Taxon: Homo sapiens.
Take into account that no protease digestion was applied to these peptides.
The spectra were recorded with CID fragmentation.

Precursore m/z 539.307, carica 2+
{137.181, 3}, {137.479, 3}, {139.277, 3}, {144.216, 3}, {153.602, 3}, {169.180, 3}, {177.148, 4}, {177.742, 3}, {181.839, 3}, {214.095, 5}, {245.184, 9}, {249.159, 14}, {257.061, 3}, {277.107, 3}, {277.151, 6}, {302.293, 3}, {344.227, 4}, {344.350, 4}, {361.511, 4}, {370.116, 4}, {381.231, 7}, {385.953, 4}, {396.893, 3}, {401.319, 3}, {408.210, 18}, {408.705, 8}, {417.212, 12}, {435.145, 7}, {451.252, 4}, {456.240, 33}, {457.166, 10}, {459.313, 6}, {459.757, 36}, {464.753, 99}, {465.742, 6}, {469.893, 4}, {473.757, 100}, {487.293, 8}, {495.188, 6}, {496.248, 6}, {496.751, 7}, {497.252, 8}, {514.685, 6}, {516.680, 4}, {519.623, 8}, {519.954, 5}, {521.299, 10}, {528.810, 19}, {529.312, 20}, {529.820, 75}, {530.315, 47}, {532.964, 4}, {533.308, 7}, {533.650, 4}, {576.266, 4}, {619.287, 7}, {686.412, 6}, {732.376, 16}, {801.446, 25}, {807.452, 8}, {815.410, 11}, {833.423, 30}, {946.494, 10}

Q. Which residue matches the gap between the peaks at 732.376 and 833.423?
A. A gap of 101.047 fits threonine (T), residue mass 101.048.

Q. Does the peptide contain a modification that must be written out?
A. No modification to report.

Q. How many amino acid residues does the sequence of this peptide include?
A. Number of residues: 9.

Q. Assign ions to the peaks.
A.
- y2, 245.184
- y4, 459.313
- y7, 807.452
- b5, 619.287
- b6, 732.376
- b7, 833.423
- b7++, 417.212
- b8, 946.494
- b8++, 473.757
- b7-H2O, 815.410
- b7-H2O++, 408.210
- b7-NH3++, 408.705
- b8-H2O++, 464.753

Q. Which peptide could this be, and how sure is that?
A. NRYGQLTIL (confidence 90%)